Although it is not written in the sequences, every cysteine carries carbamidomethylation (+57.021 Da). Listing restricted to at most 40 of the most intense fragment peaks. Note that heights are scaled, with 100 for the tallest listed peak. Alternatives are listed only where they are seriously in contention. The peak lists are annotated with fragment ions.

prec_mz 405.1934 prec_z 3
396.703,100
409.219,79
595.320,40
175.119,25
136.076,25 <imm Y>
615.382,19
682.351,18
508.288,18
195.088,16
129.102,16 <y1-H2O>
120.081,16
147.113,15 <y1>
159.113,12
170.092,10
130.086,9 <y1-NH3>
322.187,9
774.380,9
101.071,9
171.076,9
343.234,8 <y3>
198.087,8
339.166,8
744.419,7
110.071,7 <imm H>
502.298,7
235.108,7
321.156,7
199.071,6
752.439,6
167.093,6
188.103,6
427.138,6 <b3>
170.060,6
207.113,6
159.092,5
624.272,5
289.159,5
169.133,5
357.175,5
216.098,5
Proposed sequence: EHCPPSYPVK
Confidence in the match: 0.90
Modifications: only the fixed ones | Formula: C54H80N14O16S | Theoretical neutral mass: 1212.5597 Da | Share of listed intensity explained: 15% | Backbone bonds with an ion: 3 of 9 | Measured neutral mass: 1212.558 Da

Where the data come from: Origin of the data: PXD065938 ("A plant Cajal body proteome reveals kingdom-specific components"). The origin of the sample is Nicotiana benthamiana. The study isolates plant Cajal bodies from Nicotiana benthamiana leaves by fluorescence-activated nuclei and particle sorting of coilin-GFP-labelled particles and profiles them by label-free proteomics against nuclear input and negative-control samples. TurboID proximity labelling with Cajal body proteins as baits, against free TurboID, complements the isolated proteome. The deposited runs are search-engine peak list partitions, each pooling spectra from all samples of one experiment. Experimental condition: material: leaf nuclear fractions and isolated Cajal bodies; extract: fluorescence-activated sorted nuclei and particles, crosslink reversed; method: label-free, Orbitrap Exploris 480, top20 HCD; pooled peak list. enzyme=trypsin. Fragment m/z values are singly charged equivalents where a charge could be assigned, and as recorded otherwise.